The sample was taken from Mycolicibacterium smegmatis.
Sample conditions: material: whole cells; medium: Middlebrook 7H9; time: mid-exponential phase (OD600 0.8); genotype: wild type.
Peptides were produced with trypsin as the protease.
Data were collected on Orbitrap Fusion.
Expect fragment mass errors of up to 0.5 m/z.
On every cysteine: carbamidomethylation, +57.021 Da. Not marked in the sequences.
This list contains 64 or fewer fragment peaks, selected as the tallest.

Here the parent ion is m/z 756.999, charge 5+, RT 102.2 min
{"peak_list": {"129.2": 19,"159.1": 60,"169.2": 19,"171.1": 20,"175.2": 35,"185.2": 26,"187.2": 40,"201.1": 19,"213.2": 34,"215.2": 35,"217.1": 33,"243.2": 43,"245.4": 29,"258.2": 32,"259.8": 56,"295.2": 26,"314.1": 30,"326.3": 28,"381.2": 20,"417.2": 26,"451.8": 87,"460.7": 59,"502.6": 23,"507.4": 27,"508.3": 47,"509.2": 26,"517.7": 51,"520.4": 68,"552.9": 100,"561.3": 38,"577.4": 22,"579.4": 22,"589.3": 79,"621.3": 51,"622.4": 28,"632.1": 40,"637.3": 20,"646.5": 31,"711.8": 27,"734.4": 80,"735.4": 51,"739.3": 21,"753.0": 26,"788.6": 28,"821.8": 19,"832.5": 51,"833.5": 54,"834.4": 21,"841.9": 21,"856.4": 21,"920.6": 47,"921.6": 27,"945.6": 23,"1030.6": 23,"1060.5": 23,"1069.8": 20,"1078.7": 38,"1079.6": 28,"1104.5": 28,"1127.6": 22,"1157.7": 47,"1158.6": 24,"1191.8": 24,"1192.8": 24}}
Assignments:
y1	175.2
y4	520.4
y5	621.3
y6	734.4
y8	920.6
y10	1078.7
y11	1191.8
b4	381.2
b5^2	259.8
b6	589.3
b6^2	295.2
b11	1104.5
b11^2	552.9
b8^2 or y7^2	417.2
b9^2 or y8^2	460.7
b8 or y7	833.5
immonium W	159.1
y8+i	921.6
y10+i	1079.6
Leading candidate: HEGGHAPFSLAWMTAVGERTKNLVLGTSVLTPTFR (90%)
Modified residues: none
Molecular formula: C170H266N48O48S
Backbone bonds with an ion: 11 of 34
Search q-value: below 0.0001
Protein match: F420-dependent glucose-6-phosphate dehydrogenase (fgd, A0QQJ4)
Neutral mass: 3779.959 Da
Stretches of unproven order: H1-G4, P7-A11, W12-V24, G26-T27, S28-V29, P32-F34